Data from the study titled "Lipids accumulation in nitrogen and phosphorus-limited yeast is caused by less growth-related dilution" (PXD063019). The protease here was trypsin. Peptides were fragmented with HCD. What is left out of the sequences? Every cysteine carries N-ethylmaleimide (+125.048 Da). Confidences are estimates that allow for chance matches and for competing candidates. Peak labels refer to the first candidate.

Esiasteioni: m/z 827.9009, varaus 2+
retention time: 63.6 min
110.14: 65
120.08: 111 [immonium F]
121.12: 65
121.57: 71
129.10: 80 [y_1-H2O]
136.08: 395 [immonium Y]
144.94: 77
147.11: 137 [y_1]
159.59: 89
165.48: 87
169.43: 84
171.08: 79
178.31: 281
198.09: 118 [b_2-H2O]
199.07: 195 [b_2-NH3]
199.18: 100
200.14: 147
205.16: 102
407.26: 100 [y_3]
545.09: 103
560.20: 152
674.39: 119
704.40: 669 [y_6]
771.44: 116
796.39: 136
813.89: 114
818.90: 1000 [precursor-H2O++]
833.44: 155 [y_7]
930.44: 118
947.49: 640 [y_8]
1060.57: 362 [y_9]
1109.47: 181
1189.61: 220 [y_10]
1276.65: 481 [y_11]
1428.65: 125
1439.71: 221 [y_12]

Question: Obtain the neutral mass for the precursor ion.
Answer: 1653.787 Da, the result of (m/z minus 1.00728) times 2.

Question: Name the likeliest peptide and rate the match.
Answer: QSYSELNEPEAFLK - secure, 99%

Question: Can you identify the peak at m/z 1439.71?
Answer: The identity of the m/z 1439.71 peak is y_12: the last 12 residues (YSELNEPEAFLK), charge 1+.

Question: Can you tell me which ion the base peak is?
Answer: m/z 818.90 is assigned as precursor-H2O++, that is, the whole peptide after loss of water.

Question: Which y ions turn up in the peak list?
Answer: y1, y3, y6, y7, y8, y9, y10, y11 and y12.